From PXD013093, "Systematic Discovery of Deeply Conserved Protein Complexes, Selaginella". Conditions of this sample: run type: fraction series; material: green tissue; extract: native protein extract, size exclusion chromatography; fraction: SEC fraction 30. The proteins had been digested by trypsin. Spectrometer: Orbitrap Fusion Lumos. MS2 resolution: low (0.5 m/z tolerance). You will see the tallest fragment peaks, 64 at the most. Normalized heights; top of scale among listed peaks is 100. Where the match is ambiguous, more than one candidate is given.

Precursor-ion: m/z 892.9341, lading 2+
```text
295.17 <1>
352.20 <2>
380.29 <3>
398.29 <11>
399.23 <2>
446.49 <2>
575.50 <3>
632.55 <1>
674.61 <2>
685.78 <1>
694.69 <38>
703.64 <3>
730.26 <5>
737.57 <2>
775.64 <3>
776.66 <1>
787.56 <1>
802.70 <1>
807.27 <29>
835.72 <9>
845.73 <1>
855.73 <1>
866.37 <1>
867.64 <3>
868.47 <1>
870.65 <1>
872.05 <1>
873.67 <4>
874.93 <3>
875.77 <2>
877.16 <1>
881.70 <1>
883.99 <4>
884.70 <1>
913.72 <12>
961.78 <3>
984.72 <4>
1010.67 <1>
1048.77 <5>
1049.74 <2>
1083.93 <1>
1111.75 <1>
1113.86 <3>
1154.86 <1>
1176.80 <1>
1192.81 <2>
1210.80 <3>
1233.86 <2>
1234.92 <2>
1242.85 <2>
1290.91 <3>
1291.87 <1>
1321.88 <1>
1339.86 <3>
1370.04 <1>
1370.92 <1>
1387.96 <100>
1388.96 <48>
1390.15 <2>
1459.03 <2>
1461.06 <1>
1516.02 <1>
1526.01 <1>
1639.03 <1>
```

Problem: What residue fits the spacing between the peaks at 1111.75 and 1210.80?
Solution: The interval measures 99.05 and matches valine (V), residue mass 99.07.

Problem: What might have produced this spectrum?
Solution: DGPGAPGGQSWTVEWLK
Confidence: confident
Lower-ranked matches: -

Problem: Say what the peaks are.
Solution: b5-H2O = 380.29; b5 = 398.29; b5 13C = 399.23; y3 = 446.49; y4 = 575.50; y5 = 674.61; y12++ = 694.69; y13++ = 730.26; b9 = 737.57; y6 = 775.64; y6 13C = 776.66; y15++ = 807.27; y16++ = 835.72; y7 = 961.78; b11 = 1010.67; y8 = 1048.77; y8 13C = 1049.74; b12 = 1111.75; b13-H2O = 1192.81; b13 = 1210.80; y10 = 1233.86; y10 13C = 1234.92; y11 = 1290.91; y11 13C = 1291.87; b14 = 1339.86; y12 = 1387.96; y12 13C = 1388.96

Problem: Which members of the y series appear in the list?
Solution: y3, y4, y5, y6, y7, y8, y10, y11, y12, y13, y15 and y16.